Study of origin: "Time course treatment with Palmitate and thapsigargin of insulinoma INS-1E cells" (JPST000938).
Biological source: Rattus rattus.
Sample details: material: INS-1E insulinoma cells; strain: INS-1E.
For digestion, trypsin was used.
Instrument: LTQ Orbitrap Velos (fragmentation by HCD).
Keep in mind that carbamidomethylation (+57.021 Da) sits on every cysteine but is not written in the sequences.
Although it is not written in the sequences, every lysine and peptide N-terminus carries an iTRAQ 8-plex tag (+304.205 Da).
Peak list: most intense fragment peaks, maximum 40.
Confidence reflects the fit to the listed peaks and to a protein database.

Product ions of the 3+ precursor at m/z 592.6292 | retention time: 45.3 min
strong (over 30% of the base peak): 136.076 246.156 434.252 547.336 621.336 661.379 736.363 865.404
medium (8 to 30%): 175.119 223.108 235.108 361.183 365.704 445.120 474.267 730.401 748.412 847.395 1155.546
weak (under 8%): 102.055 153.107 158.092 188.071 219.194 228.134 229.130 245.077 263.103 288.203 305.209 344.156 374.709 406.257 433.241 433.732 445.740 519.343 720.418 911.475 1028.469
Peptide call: ELNSYEDFLDAR
Match confidence: 99%
PTMs: only the fixed ones
Chemical formula: C71[13C]7H118N19[15N]O27
Calculated monoisotopic mass: 1774.8680 Da
Share of listed intensity explained: 90%
Bond coverage: 11 of 11
From protein: Leucyl-cystinyl aminopeptidase (Lnpep, P97629)
Position in protein: 504-515
Residues whose order the peaks leave open: none
Ion assignments:
102.055 Imm-E
136.076 Imm-Y
158.092 y1-NH3
175.119 y1
228.134 int(LN)
229.130 y2-NH3
235.108 int(DF-CO)
245.077 int(ED)
246.156 y2
263.103 int(DF)
305.209 intact tag
344.156 y3-NH3
361.183 y3
406.257 a1
434.252 b1
474.267 y4
519.343 a2
547.336 b2
621.336 y5
661.379 b3
720.418 a4
730.401 b4-H2O
736.363 y6
748.412 b4
847.395 y7-H2O
865.404 y7
911.475 b5
1028.469 y8
1155.546 b7